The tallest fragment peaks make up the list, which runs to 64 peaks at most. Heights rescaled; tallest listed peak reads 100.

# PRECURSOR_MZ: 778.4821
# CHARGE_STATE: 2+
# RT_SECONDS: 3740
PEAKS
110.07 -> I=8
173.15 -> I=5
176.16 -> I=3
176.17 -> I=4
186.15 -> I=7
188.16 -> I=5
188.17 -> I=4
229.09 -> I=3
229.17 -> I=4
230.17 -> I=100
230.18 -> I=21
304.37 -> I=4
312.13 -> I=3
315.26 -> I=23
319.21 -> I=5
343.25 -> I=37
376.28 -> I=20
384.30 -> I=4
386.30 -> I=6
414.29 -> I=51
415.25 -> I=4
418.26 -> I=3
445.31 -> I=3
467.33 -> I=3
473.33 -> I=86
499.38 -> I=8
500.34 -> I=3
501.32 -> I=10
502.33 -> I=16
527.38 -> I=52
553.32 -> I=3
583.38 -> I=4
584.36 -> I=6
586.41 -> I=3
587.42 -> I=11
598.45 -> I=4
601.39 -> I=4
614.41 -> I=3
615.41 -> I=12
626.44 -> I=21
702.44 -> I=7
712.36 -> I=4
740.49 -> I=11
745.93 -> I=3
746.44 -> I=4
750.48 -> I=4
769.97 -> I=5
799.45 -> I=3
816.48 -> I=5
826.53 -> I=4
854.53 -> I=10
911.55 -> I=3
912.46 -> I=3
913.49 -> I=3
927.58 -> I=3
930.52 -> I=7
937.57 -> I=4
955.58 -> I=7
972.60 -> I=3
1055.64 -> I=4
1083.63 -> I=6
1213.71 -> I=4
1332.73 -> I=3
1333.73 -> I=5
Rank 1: (tmt)-LALVNNTQPK(tmt) (99%)
Modified residues: a TMT 6/10/11-plex tag on the N-terminus and a TMT 6/10/11-plex tag on K10; Chemical formula: C64[13C]8H124N16[15N]2O19; Matched intensity: 74%; Bond coverage: 9 of 9; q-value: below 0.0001; Protein match: Superkiller complex protein 3 (SKIC3, Q6PGP7); Species: Homo sapiens; Precursor neutral mass: 1554.950 Da; Order not shown by the fragments: none
Peak identities: [(229.09, "int. NN"), (230.17, "whole tag"), (315.26, "a1"), (343.25, "b1"), (376.28, "y1"), (386.30, "a2"), (414.29, "b2"), (473.33, "y2"), (499.38, "a3"), (527.38, "b3"), (583.38, "y3-H2O"), (584.36, "y3-NH3"), (598.45, "a4"), (601.39, "y3"), (626.44, "b4"), (702.44, "y4"), (740.49, "b5"), (769.97, "precursor-NH3(2+)"), (799.45, "y5-NH3"), (816.48, "y5"), (826.53, "a6"), (854.53, "b6"), (913.49, "y6-NH3"), (927.58, "a7"), (930.52, "y6"), (937.57, "b7-H2O"), (955.58, "b7"), (1055.64, "a8"), (1083.63, "b8"), (1213.71, "y9")]

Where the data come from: The sample was sourced from Homo sapiens. Proteins were cut into peptides with trypsin. These are HCD spectra acquired on Q Exactive HF.